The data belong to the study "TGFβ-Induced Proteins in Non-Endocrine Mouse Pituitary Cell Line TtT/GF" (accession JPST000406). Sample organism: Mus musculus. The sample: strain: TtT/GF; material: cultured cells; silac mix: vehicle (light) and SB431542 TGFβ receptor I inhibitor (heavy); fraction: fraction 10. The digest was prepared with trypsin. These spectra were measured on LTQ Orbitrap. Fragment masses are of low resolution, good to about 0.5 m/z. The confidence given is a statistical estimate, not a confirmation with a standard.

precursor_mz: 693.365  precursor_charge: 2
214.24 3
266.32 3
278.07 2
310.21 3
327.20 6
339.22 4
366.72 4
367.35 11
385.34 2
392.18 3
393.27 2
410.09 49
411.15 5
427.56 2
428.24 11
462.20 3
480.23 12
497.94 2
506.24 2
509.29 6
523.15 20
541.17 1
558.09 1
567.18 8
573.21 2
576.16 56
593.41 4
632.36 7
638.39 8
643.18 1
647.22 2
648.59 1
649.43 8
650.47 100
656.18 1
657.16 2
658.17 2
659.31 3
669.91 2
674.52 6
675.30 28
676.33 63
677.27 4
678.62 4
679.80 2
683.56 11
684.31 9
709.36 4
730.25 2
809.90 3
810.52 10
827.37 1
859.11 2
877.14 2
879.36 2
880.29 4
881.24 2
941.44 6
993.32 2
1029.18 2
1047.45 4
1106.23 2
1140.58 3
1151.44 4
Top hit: FSPLMTAEGLGTR(+6.02)
Assignment confidence: 99%
Molecular formula: C54[13C]6H98N16O19S
Matched intensity: 24%
Backbone bonds with an ion: 7 of 12
Species: Mus musculus
Stretches of unproven order: F1-S2, P3-L4, G9-L10, G11-R13
Annotation:
y(3): 339.22
y(5): 509.29
y(6): 638.39
y(7): 709.36
y(8): 810.52
y(9): 941.44
y(11): 1151.44
b(5): 576.16
b(6): 677.27
b(10): 1047.45
y(11)-H2O^2+: 567.18
b(4)-NH3: 428.24
b(6)-H2O: 659.31